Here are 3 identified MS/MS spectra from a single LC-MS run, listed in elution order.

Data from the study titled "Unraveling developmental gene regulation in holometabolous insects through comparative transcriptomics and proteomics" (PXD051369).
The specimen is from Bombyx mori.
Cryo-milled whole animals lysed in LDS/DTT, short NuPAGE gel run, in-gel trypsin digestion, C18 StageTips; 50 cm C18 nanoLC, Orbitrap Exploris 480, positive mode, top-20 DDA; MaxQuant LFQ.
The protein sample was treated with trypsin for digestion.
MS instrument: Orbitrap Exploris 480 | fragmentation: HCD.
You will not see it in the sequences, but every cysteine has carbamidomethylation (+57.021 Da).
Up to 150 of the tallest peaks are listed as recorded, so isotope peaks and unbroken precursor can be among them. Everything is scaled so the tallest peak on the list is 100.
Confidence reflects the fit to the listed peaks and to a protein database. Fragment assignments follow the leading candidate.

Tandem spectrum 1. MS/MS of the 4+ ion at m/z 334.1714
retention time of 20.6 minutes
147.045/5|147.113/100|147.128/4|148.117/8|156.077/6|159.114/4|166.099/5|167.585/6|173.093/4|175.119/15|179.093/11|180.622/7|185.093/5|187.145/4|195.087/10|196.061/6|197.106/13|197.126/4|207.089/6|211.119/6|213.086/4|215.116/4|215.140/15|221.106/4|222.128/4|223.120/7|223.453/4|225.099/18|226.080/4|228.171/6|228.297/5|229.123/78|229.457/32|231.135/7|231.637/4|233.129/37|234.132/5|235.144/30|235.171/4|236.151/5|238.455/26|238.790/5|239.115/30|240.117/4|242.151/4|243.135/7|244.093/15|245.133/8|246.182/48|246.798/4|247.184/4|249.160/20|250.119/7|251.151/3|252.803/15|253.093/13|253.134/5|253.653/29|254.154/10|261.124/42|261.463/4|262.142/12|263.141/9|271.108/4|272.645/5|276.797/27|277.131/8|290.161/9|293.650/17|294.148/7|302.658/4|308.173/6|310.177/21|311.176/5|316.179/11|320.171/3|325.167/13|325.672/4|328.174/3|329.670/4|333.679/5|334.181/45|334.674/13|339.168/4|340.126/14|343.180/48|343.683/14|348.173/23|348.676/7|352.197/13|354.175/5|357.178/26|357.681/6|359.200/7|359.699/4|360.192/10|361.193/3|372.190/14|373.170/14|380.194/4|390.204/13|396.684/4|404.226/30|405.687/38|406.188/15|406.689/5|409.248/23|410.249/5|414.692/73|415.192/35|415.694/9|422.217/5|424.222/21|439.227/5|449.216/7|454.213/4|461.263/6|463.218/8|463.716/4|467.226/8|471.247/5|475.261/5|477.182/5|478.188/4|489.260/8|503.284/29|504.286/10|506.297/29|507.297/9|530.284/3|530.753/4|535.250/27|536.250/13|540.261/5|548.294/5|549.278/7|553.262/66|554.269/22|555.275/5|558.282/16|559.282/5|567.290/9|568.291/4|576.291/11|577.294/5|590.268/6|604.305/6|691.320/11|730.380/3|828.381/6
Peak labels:
| m/z | ion |
|---|---|
| 147.113 | y1 |
| 246.182 | y2 |
| 409.248 | y3 |
| 506.297 | y4 |
| 253.653 | y4++ |
| 239.115 | b2 |
| 352.197 | b3 |
| 489.260 | b4 |
| 245.133 | b4++ |
| 576.291 | b5 |
| 357.178 | b6++ |
| 238.455 | b6+++ |
| 828.381 | b7 |
| 414.692 | b7++ |
| 276.797 | b7+++ |
| 463.218 | b8++ |
| 228.171 | y2-H2O |
| 604.305 | y5-NH3 |
| 302.658 | y5-NH3++ |
| 221.106 | b2-H2O |
| 471.247 | b4-H2O |
| 558.282 | b5-H2O |
| 348.173 | b6-H2O++ |
| 405.687 | b7-H2O++ |
| 454.213 | b8-H2O++ |
| 211.119 | a2 |
| 461.263 | a4 |
| 548.294 | a5 |
| 329.670 | prec-H2O++++ |
| 340.126 | internal-SHD |
| 360.192 | internal-PYV |
| 477.182 | internal-HSHD |
| 148.117 | y1 iso1 |
| 238.790 | b6+++ iso1 |
| 240.117 | b2 iso1 |
| 247.184 | y2 iso1 |
| 254.154 | y4++ iso1 |
| 277.131 | b7+++ iso1 |
| 348.676 | b6-H2O++ iso1 |
| 357.681 | b6++ iso1 |
| 361.193 | internal-PYV iso1 |
| 406.188 | b7-H2O++ iso1 |
| 406.689 | b7-H2O++ iso2 |
| 410.249 | y3 iso1 |
| 415.192 | b7++ iso1 |
| 415.694 | b7++ iso2 |
| 463.716 | b8++ iso1 |
| 478.188 | internal-HSHD iso1 |
| 507.297 | y4 iso1 |
| 559.282 | b5-H2O iso1 |
| 577.294 | b5 iso1 |
Leading candidate: HTLHSHDPYVK (99%)
Source protein: Glutathione transferase o1 (732973, Q1HPV9)

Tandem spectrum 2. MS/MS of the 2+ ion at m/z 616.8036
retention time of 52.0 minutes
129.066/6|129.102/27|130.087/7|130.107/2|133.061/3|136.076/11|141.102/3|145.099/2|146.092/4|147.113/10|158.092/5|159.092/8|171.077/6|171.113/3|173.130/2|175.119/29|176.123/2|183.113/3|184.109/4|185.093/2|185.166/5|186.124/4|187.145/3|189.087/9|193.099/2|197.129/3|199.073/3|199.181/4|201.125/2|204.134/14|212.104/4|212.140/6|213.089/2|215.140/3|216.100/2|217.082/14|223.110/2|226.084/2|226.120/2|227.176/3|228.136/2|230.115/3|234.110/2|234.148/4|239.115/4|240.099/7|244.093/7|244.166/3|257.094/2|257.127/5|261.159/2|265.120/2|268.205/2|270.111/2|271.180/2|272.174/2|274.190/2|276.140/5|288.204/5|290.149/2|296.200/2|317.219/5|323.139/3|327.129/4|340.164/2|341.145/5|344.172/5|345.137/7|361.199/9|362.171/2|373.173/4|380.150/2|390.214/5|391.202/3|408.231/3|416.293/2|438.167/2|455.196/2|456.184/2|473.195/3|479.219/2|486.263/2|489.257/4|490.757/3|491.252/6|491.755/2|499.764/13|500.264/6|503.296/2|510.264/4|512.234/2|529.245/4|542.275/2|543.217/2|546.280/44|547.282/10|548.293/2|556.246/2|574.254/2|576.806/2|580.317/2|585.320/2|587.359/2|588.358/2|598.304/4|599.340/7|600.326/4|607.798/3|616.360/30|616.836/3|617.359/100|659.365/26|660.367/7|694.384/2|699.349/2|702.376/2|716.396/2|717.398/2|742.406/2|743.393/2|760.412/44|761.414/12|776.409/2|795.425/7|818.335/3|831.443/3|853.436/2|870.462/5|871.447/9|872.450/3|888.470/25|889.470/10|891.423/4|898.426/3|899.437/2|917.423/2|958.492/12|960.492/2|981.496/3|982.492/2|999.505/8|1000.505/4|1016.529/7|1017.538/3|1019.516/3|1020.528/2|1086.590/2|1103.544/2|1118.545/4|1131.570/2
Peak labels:
| m/z | ion |
|---|---|
| 175.119 | y1 |
| 361.199 | y2 |
| 489.257 | y3 |
| 546.280 | y4 |
| 659.365 | y5 |
| 760.412 | y6 |
| 888.470 | y7 |
| 1016.529 | y8 |
| 217.082 | b2 |
| 345.137 | b3 |
| 473.195 | b4 |
| 158.092 | y1-NH3 |
| 344.172 | y2-NH3 |
| 742.406 | y6-H2O |
| 870.462 | y7-H2O |
| 871.447 | y7-NH3 |
| 999.505 | y8-NH3 |
| 499.764 | y8-H2O++ |
| 199.073 | b2-H2O |
| 327.129 | b3-H2O |
| 189.087 | a2 |
| 607.798 | prec-H2O++ |
| 171.113 | internal-LG |
| 187.145 | internal-TL-CO |
| 197.129 | internal-TL-H2O |
| 212.104 | internal-QT-H2O |
| 215.140 | internal-TL |
| 216.100 | internal-DQ-CO |
| 230.115 | internal-QT |
| 244.093 | internal-DQ |
| 257.127 | internal-QQ |
| 159.092 | imm W |
| 176.123 | y1 iso1 |
| 500.264 | y8-H2O++ iso1 |
| 547.282 | y4 iso1 |
| 660.367 | y5 iso1 |
| 761.414 | y6 iso1 |
| 872.450 | y7-NH3 iso1 |
| 889.470 | y7 iso1 |
| 1000.505 | y8-NH3 iso1 |
| 1017.538 | y8 iso1 |
Leading candidate: TDQQTLGQWR (99%)
Source protein: Major facilitator superfamily (MFS) profile domain-containing protein (101741883, A0A8R2ARU4)
Probably co-isolated: M[Oxidation]KYTYDVLGK/2 at m/z 617.31, with y1 147.113, y2 204.134, b2 276.140, y3 317.219, y7 795.425, b6 818.335, y8 958.492, y9 1086.590

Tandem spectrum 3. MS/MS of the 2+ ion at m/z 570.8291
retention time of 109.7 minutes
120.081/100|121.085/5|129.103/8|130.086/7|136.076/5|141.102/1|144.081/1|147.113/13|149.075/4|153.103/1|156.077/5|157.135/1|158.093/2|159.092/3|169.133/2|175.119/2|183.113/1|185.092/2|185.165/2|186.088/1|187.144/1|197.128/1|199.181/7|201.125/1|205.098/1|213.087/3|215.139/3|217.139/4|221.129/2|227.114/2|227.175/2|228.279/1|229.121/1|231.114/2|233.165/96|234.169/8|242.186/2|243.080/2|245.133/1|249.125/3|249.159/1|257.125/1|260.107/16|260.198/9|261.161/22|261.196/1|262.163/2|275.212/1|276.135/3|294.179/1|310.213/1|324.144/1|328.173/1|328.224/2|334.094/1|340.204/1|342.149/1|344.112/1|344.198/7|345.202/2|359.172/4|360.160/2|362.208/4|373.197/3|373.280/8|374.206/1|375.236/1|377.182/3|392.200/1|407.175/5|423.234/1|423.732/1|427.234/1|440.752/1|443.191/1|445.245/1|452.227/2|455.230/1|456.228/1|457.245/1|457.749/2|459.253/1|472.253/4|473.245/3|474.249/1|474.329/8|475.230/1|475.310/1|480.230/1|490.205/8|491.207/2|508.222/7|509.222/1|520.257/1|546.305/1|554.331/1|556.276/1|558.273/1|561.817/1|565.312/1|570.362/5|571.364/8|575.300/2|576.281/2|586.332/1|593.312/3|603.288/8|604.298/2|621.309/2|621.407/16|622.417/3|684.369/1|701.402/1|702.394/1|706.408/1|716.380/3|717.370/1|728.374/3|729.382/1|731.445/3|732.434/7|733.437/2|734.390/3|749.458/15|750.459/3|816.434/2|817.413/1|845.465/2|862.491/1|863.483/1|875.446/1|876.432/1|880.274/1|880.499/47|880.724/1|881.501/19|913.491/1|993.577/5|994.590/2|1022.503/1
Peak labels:
| m/z | ion |
|---|---|
| 147.113 | y1 |
| 260.198 | y2 |
| 373.280 | y3 |
| 474.329 | y4 |
| 749.458 | y6 |
| 375.236 | y6++ |
| 880.499 | y7 |
| 440.752 | y7++ |
| 993.577 | y8 |
| 261.161 | b2 |
| 392.200 | b3 |
| 520.257 | b4 |
| 129.103 | y1-H2O |
| 130.086 | y1-NH3 |
| 242.186 | y2-H2O |
| 731.445 | y6-H2O |
| 732.434 | y6-NH3 |
| 862.491 | y7-H2O |
| 233.165 | a2 |
| 187.144 | internal-TL-CO |
| 197.128 | internal-TL-H2O |
| 199.181 | internal-LL-CO |
| 215.139 | internal-TL |
| 217.139 | internal-IM-CO |
| 221.129 | internal-FT-CO |
| 227.175 | internal-LL |
| 231.114 | internal-FT-H2O |
| 245.133 | internal-IM |
| 249.125 | internal-FT |
| 260.107 | internal-MQ |
| 276.135 | internal-QF |
| 310.213 | internal-TLL-H2O |
| 328.224 | internal-TLL |
| 344.198 | internal-FTL-H2O |
| 359.172 | internal-QFT-H2O |
| 362.208 | internal-FTL |
| 377.182 | internal-QFT |
| 407.175 | internal-MQF |
| 508.222 | internal-MQFT |
| 120.081 | imm F |
| 121.085 | imm F iso1 |
| 234.169 | a2 iso1 |
| 262.163 | b2 iso1 |
| 345.202 | internal-FTL-H2O iso1 |
| 509.222 | internal-MQFT iso1 |
| 733.437 | y6-NH3 iso1 |
| 750.459 | y6 iso1 |
| 881.501 | y7 iso1 |
Leading candidate: FIMQFTLLK (99%)
Probably co-isolated: NAATSEIFFYIYNR/3 at m/z 570.28, with y1 175.119, b2 186.088, b3 257.125, y3 452.227, y4 565.312, y5 728.374, y6 875.446